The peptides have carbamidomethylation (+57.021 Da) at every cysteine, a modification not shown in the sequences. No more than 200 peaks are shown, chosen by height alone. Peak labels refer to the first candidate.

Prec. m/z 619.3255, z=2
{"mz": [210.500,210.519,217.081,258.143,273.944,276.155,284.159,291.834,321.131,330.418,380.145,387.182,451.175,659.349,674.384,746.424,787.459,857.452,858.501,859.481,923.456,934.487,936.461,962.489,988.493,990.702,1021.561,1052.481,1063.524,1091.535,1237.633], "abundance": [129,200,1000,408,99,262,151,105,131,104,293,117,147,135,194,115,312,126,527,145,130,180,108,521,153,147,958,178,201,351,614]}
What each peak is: 276.16 -> y2+ +EK, 674.38 -> y5+ +RLE, 787.46 -> y6+ +I, 858.50 -> y7+ +A, 1021.56 -> y8+ +Y, 217.08 -> b2+ +SE, 380.15 -> b3+ +Y, 451.18 -> b4+ +A, 962.49 -> b8+, 1091.54 -> b9+ +E, 258.14 -> y2-H2O+, 387.18 -> y3-H2O+, 1237.63 -> parent+
Best hit: SEYAIRLEEK
Confidence: secure
Explained intensity: 69% | Backbone bonds with an ion: 6 of 9 | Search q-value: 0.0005 | Measured neutral mass: 1236.636 Da | Order not fixed by the main ion series: S1-E2, R6-E8

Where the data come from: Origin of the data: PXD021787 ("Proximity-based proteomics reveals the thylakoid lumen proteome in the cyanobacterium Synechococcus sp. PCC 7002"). Species in the dataset: Synechococcus sp. and Picosynechococcus sp. PCC 7002. In vivo biotin-phenol/H2O2 labelling, bead-beating lysis in RIPA buffer, streptavidin bead enrichment, on-bead trypsin digestion, STAGE-tip desalting; nanoLC on BEH C18 with a 160 min gradient, Q Exactive HF-X top-12 DDA; MaxQuant LFQ. Sample details: strain: PCC 7002; material: cells; medium: A+ medium, 37 °C, continuous light; treatment: biotin-phenol 2.5 mM 30 min then H2O2 10 mM 1 min (APEX2 labelling); extract: streptavidin enrichment of biotinylated proteins, on-bead trypsin digest. Cleavage enzyme: trypsin. Instrument | Q Exactive HF-X. Fragment peaks have been charge-reduced to 1+ wherever their charge could be determined.